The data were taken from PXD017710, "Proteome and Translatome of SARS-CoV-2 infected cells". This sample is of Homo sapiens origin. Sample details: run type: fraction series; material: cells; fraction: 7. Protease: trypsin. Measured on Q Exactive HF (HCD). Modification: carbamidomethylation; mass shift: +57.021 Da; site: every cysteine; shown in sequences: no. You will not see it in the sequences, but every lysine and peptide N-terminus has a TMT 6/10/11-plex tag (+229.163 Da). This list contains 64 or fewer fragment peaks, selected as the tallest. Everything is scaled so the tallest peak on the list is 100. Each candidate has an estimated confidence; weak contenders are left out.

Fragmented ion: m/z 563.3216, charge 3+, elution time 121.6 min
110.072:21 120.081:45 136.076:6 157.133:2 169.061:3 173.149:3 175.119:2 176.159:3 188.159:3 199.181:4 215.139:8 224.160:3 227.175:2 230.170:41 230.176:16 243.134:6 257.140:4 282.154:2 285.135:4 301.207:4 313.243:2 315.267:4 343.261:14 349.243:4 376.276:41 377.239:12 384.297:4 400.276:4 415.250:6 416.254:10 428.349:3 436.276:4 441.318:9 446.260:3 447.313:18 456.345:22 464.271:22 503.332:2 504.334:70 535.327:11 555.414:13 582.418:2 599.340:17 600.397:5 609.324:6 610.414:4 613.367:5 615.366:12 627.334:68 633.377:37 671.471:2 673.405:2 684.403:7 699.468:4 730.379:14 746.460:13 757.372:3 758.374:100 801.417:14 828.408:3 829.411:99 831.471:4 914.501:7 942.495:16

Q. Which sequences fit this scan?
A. FSYMAIIEGAK (almost certain, 99%)

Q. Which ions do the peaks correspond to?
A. 376.276 = y1, 447.313 = y2, 224.160 = y2++, 504.334 = y3, 633.377 = y4, 746.460 = y5, 377.239 = b1, 464.271 = b2, 627.334 = b3, 758.374 = b4, 829.411 = b5, 942.495 = b6, 615.366 = y4-H2O, 446.260 = b2-H2O, 609.324 = b3-H2O, 349.243 = a1, 436.276 = a2, 599.340 = a3, 730.379 = a4, 801.417 = a5, 914.501 = a6, 199.181 = internal II-CO, 215.139 = internal IE-CO, 227.175 = internal II, 243.134 = internal IE, 120.081 = imm(F), 136.076 = imm(Y), 230.170 = cleaved tag

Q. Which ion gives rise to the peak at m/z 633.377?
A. At m/z 633.377: y4, corresponding to the last 4 residues (EGAK), charge 1+.

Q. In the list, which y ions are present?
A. y1, y2, y3, y4 and y5.

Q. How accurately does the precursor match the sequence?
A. The calculated m/z comes out at 563.3213, for an error of +0.5 ppm.